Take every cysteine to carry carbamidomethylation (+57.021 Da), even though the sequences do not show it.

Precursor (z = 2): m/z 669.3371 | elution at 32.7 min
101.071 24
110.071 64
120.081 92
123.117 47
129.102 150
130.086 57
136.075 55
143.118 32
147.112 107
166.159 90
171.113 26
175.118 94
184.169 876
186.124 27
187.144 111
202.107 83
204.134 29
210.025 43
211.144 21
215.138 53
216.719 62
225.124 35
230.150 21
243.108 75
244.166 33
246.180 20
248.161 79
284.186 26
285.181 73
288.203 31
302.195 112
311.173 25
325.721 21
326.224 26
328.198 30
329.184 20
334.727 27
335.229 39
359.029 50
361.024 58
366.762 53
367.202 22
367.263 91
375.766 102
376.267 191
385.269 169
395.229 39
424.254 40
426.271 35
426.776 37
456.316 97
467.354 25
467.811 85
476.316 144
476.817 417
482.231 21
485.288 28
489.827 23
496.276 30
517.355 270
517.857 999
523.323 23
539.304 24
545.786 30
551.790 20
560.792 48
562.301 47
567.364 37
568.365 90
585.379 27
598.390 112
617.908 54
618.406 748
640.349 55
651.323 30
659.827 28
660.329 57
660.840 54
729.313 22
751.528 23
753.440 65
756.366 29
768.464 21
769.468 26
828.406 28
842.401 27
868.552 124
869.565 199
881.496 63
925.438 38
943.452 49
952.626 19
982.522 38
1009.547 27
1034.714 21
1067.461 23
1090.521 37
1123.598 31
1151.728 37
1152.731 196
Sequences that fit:
  AQREDELTFTK [90%]
Modifications: none; Molecular formula: C57H92N16O21; Share of listed intensity explained: 10%; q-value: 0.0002; From protein: 1-phosphatidylinositol 4,5-bisphosphate phosphodiesterase gamma-1 (Plcg1, Q62077); Location: 804-814; Taxon: Mus musculus
What each peak is: 129.102 = y1-H2O; 147.112 = y1; 120.081 = imm F; 248.161 = y2; 660.329 = precursor-H2O++; 130.086 = y1-NH3; 943.452 = b8; 560.792 = y9-H2O++; 395.229 = y3; 925.438 = b8-H2O; 1090.521 = b9; 496.276 = y4; 842.401 = b7; 101.071 = imm Q; 729.313 = b6; 230.150 = y2-H2O
Likely co-fragmented peptide: TLNQQLTNHIR, charge 2, m/z 669.37; its peaks: 175.118 = y1; 215.138 = b2; 288.203 = y2; 329.184 = b3; 539.304 = y4; 640.349 = y5; 753.440 = y6; 881.496 = y7; 1009.547 = y8; 1123.598 = y9

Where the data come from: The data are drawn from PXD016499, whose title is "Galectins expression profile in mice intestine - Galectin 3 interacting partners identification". Organism(s): Mus musculus. Recorded for this sample: strain: C57BL/6; material: jejunum enterocytes. The sample was digested using trypsin. Fragmented by HCD.